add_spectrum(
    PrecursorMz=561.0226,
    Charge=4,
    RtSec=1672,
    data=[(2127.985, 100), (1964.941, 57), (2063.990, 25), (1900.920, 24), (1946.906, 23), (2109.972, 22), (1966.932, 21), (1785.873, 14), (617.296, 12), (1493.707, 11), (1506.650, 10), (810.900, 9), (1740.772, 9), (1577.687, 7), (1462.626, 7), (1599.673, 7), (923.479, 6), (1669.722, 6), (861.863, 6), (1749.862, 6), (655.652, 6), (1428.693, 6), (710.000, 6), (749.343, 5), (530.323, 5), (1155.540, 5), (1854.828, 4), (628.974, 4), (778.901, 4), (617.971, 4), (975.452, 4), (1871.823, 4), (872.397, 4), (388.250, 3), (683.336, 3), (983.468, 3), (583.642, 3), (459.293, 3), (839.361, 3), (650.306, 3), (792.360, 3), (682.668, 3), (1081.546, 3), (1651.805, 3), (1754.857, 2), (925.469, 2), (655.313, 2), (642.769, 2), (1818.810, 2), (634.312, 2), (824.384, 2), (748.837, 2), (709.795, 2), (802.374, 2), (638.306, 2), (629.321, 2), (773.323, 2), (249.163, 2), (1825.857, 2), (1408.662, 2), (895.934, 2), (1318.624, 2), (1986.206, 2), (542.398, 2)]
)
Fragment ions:
388.250  y3+
459.293  y4+
530.323  y5+
810.900  y14++
925.469  y16++
617.296  y16+++
1964.941  y17+
655.652  y17+++
2127.985  y18+
710.000  y18+++
748.837  b12++
792.360  b13++
1966.932  b17+
778.901  y14-CH4SO++
1946.906  y17-H2O+
2063.990  y18-CH4SO+
2109.972  y18-H2O+
975.452  b17-NH3++
249.163  a2+
Putative peptide: IYDTQKEM(+15.99)DREASQAALQK
ID confidence: very strong
Chemical formula: C93H153N27O35S
Precursor error: -5.8 ppm
Intensity explained: 60%

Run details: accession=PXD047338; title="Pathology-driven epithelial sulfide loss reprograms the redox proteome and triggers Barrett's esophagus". The sample originates from Homo sapiens. Conditions of this sample: material: esophageal biopsy. The digest was prepared with trypsin. Recorded on timsTOF Pro 2.